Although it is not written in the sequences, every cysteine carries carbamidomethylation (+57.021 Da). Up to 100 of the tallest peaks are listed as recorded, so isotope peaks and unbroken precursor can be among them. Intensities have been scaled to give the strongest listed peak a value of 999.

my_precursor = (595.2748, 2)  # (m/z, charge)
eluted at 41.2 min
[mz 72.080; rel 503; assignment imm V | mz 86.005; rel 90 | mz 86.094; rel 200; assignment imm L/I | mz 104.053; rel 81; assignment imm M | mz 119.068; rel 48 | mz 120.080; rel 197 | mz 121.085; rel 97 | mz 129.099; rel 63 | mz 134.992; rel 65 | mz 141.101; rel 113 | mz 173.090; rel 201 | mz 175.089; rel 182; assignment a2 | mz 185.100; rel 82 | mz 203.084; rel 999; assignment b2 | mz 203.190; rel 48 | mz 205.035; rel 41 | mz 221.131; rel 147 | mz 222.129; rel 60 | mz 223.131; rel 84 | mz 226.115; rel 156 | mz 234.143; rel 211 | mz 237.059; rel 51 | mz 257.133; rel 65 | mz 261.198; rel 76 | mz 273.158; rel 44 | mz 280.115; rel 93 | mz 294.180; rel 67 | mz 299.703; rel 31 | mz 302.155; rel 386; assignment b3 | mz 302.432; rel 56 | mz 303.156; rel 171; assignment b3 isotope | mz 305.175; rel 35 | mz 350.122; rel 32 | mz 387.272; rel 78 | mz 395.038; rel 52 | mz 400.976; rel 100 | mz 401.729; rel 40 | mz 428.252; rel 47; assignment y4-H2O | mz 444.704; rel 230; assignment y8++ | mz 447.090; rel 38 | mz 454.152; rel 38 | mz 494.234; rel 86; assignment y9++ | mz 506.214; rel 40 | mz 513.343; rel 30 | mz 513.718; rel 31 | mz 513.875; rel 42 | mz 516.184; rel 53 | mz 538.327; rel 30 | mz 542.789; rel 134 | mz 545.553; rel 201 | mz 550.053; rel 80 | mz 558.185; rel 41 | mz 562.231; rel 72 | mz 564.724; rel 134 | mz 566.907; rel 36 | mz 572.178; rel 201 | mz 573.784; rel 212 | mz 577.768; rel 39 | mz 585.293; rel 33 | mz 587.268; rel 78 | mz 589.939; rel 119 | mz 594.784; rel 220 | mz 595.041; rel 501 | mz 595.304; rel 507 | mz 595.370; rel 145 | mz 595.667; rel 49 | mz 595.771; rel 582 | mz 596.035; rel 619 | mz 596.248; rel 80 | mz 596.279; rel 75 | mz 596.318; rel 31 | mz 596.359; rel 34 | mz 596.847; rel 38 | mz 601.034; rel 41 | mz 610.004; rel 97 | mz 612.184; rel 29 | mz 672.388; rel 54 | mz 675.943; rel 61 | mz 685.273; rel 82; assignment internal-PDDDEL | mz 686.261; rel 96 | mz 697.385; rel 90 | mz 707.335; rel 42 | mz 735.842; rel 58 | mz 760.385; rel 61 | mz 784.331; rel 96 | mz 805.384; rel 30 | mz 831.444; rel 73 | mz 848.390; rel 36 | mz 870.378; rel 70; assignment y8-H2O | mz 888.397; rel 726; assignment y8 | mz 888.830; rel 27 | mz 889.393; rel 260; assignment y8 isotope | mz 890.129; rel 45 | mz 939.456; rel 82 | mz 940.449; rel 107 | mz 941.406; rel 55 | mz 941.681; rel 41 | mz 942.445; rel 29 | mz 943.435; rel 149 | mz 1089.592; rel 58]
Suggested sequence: MAVPDDDELGK, probability 0.80; or something unlisted, probability 0.20
Observed mass: 1188.535 Da

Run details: Species sampled: Haloferax mediterranei ATCC 33500. Recorded for this sample: strain: R-4 (ATCC 33500); material: membrane fraction (detergent micelles); genotype: wild type; treatment: anaerobic with 50 mM nitrate (denitrifying); time: 6 days anaerobic incubation; medium: 20% salt water with 0.5% yeast extract; extract: Triton X-100 solubilised membrane proteins; method: reversed-phase peptide LC, positive ESI QTOF, Auto MS/MS. Proteins were proteolysed with trypsin. Fragmentation = CID.